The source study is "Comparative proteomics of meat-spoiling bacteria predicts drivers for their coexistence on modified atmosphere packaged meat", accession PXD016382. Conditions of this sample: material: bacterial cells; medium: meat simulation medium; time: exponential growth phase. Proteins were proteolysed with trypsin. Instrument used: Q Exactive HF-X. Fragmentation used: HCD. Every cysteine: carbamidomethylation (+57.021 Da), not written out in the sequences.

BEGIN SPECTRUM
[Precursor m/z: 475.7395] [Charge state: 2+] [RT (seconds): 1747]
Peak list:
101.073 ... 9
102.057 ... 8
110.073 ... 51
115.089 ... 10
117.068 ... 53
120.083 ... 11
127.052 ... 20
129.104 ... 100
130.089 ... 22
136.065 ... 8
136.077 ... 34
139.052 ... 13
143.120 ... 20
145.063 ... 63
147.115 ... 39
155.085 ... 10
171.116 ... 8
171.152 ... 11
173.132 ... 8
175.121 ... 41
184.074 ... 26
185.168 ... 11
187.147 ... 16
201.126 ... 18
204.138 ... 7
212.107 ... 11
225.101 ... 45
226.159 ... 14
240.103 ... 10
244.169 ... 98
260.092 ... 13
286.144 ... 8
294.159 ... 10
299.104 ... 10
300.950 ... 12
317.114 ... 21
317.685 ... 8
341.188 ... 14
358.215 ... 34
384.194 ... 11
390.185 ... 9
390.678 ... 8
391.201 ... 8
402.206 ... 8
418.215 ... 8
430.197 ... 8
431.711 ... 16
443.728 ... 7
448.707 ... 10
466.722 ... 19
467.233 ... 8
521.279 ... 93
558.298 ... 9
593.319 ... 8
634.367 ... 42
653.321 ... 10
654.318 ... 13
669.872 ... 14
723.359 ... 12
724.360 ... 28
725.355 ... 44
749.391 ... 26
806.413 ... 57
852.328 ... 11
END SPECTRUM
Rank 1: GSGDIYNPK
Probability: 99%
Modifications: none
Chemical formula: C41H63N11O15
Monoisotopic mass: 949.4505 Da
Mass error: +14.6 ppm
Matched intensity: 59%
Order not shown by the fragments: G1-S2
Ion assignments: 129.10 -> y(1)-H2O | 244.17 -> y(2) | 521.28 -> y(4) | 145.06 -> b(2) | 806.41 -> y(7) | 117.07 -> a(2) | 634.37 -> y(5) | 147.12 -> y(1) | 136.08 -> Y immonium | 358.22 -> y(3) | 184.07 -> b(3)-H2O | 749.39 -> y(6) | 130.09 -> y(1)-NH3 | 317.11 -> b(4) | 127.05 -> b(2)-H2O | 226.16 -> y(2)-H2O | 341.19 -> y(3)-NH3 | 260.09 -> internal-SGD | 212.11 -> internal-NP | 299.10 -> b(4)-H2O | 467.23 -> prec-NH3++ | 402.21 -> a(5) | 286.14 -> internal-GDI | 317.69 -> y(5)++ | 430.20 -> b(5) | 391.20 -> internal-IYN